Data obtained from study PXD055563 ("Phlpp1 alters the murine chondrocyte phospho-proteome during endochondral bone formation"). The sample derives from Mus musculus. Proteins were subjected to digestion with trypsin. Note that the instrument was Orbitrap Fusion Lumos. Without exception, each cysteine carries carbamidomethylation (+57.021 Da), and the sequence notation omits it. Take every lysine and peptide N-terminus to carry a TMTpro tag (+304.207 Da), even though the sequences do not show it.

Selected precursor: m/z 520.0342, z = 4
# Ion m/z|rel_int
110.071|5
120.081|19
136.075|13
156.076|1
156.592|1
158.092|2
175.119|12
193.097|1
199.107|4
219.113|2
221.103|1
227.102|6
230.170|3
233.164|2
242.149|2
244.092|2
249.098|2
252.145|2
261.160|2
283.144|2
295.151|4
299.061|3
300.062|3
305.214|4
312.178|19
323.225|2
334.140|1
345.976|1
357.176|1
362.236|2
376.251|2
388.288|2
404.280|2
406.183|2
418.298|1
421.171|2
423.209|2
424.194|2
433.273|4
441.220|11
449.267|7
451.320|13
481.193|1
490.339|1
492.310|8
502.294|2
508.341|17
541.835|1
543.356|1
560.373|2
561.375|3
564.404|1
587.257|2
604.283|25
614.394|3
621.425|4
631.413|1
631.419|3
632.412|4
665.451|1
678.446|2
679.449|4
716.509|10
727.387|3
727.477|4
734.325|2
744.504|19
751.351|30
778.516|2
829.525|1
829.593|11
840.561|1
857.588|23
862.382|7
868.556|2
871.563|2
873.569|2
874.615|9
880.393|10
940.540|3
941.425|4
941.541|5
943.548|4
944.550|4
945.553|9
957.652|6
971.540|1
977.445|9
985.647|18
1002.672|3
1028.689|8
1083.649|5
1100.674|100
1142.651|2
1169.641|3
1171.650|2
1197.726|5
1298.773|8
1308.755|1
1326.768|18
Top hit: RVALLQDPEFYEHR (prob. 0.99)
PTMs: only the fixed ones
Elemental formula: C88[13C]7H146N24[15N]2O26
Calculated mass: 2076.1077 Da
Explained intensity: 70%
Backbone bonds with an ion: 11 of 13
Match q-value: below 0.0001
Observed mass: 2076.108 Da
What each peak is: H immonium (110.07), F immonium (120.08), Y immonium (136.08), y2++ (156.59), y1-NH3 (158.09), y1 (175.12), int. PE-CO (199.11), int. PE (227.10), int. LQ (242.15), int. QD (244.09), y2-NH3 (295.15), cleaved tag (305.21), y2 (312.18), int. LQD (357.18), y3-H2O (423.21), y3-NH3 (424.19), y3 (441.22), b7-H2O++ (541.84), b2-NH3 (543.36), y4-NH3 (587.26), y4 (604.28), b3-NH3 (614.39), b3 (631.42), a4 (716.51), b4-NH3 (727.48), y5-NH3 (734.33), b4 (744.50), y5 (751.35), a5 (829.59), b5-NH3 (840.56), b5 (857.59), y6-H2O (862.38), y6 (880.39), a6 (957.65), y7 (977.45), b6 (985.65), b7-NH3 (1083.65), b7 (1100.67), b8 (1197.73), a9 (1298.77), b9-H2O (1308.76), b9 (1326.77)